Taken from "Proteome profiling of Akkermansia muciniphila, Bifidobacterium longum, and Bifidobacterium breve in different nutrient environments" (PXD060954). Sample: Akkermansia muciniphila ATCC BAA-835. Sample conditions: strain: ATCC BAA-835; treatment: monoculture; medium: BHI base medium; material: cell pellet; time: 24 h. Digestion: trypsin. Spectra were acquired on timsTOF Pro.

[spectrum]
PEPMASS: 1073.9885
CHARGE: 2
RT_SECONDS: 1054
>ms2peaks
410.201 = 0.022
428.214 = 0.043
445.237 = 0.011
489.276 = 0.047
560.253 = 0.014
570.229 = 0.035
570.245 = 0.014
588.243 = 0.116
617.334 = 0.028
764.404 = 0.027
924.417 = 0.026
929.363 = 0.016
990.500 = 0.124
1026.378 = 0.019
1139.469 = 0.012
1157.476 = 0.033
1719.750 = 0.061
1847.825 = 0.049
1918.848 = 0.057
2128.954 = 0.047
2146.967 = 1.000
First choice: EVAQC[Carbamidomethyl]PDEDIPEFQNISR [high]
PTMs: carbamidomethylation on C5
Chemical formula: C90H139N25O34S
Backbone bonds with an ion: 9 of 17
Protein: UTP--glucose-1-phosphate uridylyltransferase (Amuc_1741, B2UMK3)
Location: 266-283
Organism: Akkermansia muciniphila
Order not fixed by the main ion series: E1-V2, P6-E8, D9-I10, P11-E12, N15-R18
Peak assignments: [(489.276, "y4"), (617.334, "y5"), (764.404, "y6"), (990.500, "y8"), (1719.750, "y14"), (1847.825, "y15"), (924.417, "y15(2+)"), (1918.848, "y16"), (428.214, "b4"), (588.243, "b5"), (929.363, "b8"), (1157.476, "b10"), (410.201, "b4-H2O"), (570.229, "b5-H2O"), (1026.378, "b9-H2O"), (1139.469, "b10-H2O"), (2146.967, "p")]